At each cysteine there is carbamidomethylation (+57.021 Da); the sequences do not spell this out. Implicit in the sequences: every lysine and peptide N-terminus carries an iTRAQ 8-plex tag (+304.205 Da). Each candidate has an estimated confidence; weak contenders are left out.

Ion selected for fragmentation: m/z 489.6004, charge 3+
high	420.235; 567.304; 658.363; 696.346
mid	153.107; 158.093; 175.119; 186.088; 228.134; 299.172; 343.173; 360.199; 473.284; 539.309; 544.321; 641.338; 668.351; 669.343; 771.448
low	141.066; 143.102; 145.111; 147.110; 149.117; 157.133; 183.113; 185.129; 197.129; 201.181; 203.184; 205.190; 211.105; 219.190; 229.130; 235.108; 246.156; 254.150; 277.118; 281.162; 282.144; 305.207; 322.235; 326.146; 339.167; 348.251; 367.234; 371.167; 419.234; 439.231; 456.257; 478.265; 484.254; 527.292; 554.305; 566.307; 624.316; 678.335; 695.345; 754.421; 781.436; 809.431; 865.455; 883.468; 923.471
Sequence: DFELNALNAR, 0.99
PTMs: only the fixed ones
Formula: C57[13C]7H103N18[15N]O20
Error: -2.6 ppm
Explained intensity: 82%
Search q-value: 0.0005
Measured neutral mass: 1465.779 Da
Fragment matches:
int. AL-CO 157.13
y1-NH3 158.09
y1 175.12
int. AL 185.13
int. NA 186.09
int. LN 228.13
y2-NH3 229.13
y2 246.16
int. FE 277.12
int. LNA 299.17
y3-NH3 343.17
y3 360.20
b1 420.24
y4-NH3 456.26
y4 473.28
y5-NH3 527.29
a2 539.31
y5 544.32
b2 567.30
y6-NH3 641.34
y6 658.36
a3 668.35
b3-H2O 678.34
b3 696.35
y7-NH3 754.42
y7 771.45
a4 781.44
b4 809.43
y8-NH3 883.47
b5 923.47

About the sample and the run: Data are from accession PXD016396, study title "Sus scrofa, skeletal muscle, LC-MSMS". Biological source: Sus scrofa domesticus. Sample details: run type: fraction series; strain: Duroc x Landrace x Large White crossbred; material: longissimus dorsi skeletal muscle; multiplexed diets: control (1.31% lysine), lysine deficiency (0.83% lysine), lysine rescue, pooled reference; fraction: 14. Proteins were digested with trypsin. Mass spectrometer Orbitrap Fusion, fragmentation HCD.